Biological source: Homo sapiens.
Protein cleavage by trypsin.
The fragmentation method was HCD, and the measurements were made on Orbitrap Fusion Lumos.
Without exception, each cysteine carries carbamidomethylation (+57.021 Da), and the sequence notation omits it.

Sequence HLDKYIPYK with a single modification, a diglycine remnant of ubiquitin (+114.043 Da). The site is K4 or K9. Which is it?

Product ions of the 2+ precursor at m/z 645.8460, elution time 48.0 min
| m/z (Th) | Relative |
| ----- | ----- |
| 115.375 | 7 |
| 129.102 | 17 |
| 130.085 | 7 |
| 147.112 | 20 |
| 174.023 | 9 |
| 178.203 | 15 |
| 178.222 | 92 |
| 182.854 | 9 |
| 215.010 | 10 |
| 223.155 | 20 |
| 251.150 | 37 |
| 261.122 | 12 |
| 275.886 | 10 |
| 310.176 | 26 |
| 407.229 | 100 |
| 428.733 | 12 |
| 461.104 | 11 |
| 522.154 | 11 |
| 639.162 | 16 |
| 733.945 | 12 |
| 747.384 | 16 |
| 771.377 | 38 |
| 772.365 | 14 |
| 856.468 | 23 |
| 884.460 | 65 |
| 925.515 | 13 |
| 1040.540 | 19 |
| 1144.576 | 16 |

The evidence from y3 at 407.229, b5 at 771.377 and b6 at 884.460 fits K4 and not K9. K4 is the modified position, so the peptide reads HLDK[GG]YIPYK.

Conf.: 99%
What each peak is: y1 (147.112), y2 (310.176), y3 (407.229), y6 (925.515), y7 (1040.540), b2 (251.150), b5 (771.377), b6 (884.460), b8 (1144.576), y1-H2O (129.102), y1-NH3 (130.085), a2 (223.155), a6 (856.468), internal-PY (261.122)